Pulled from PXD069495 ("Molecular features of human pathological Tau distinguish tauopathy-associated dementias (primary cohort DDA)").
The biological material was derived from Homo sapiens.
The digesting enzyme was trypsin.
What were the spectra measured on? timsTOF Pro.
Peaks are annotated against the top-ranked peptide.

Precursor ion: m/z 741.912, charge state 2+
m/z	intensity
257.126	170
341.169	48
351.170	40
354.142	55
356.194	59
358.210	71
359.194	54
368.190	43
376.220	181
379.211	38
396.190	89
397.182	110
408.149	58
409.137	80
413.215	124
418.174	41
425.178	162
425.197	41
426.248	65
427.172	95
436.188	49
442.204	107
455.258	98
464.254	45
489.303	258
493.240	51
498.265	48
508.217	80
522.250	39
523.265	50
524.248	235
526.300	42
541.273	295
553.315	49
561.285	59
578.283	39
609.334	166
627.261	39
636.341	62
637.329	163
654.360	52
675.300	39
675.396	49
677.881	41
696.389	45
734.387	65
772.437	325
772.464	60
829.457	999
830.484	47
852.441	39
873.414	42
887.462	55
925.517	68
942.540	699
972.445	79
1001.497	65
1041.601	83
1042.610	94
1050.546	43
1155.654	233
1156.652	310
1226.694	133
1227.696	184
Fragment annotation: 376.220 [y3]; 489.303 [y4]; 772.437 [y6]; 829.457 [y7]; 942.540 [y8]; 1041.601 [y9]; 1155.654 [y10]; 1226.694 [y11]; 677.881 [y12++]; 257.126 [b3]; 442.204 [b5]; 541.273 [b6]; 654.360 [b7]; 358.210 [y3-H2O]; 359.194 [y3-NH3]; 925.517 [y8-NH3]; 425.178 [b5-NH3]; 523.265 [b6-H2O]; 524.248 [b6-NH3]; 636.341 [b7-H2O]; 637.329 [b7-NH3]; 413.215 [internal QANV]; 1042.610 [y9 13C]; 1156.652 [y10 13C]; 1227.696 [y11 13C]
ID: GAQANVIGPWIQTK
Reliability: confident, 99%
Other possibilities: -
Modified residues: none | Calculated monoisotopic mass: 1481.7991 Da | Bonds covered: 9 of 13 | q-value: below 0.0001 | Protein: Alpha-actinin-1 (ACTN1, P12814) | Residues: 636-649 | Neutral mass: 1481.809 Da | Specificity: one end was not made by the enzyme